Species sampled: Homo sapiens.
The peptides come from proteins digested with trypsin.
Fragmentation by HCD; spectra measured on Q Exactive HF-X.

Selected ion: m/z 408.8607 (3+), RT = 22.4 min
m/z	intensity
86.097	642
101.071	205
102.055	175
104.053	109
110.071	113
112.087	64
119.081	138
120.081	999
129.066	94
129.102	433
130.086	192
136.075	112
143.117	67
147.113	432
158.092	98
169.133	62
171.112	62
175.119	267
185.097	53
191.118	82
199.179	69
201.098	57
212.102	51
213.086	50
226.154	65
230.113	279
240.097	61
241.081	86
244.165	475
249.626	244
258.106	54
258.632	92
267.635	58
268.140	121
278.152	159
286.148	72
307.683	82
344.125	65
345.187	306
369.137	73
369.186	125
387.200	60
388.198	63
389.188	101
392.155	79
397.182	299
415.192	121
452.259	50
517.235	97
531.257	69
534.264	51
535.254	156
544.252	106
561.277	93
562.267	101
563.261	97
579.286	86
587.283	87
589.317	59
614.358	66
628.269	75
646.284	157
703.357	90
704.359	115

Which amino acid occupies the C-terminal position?
Lysine (K)

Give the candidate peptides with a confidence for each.
EREFQEQMK
ID confidence: firm
Lower-ranked matches: -

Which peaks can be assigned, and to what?
101.071 → imm Q
102.055 → a1+
104.053 → imm M
112.087 → imm R-NH3
120.081 → imm F
129.102 → y1-H2O+
130.086 → y1-NH3+
147.113 → y1+
268.140 → b2-H2O+
278.152 → y2+
286.148 → b2+
387.200 → a3+
388.198 → y3-H2O+
389.188 → y3-NH3+
397.182 → b3-H2O+
415.192 → b3+
535.254 → y4+
544.252 → b4-H2O+
561.277 → int(REFQ)
646.284 → y5-NH3+

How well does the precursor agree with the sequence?
Calculated m/z: 408.8608; error: -0.2 ppm.

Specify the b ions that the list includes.
b2 and b3.

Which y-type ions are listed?
y1, y2 and y4.

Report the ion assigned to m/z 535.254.
That's y4+ at m/z 535.254, in other words the last 4 residues (EQMK), charge 1+.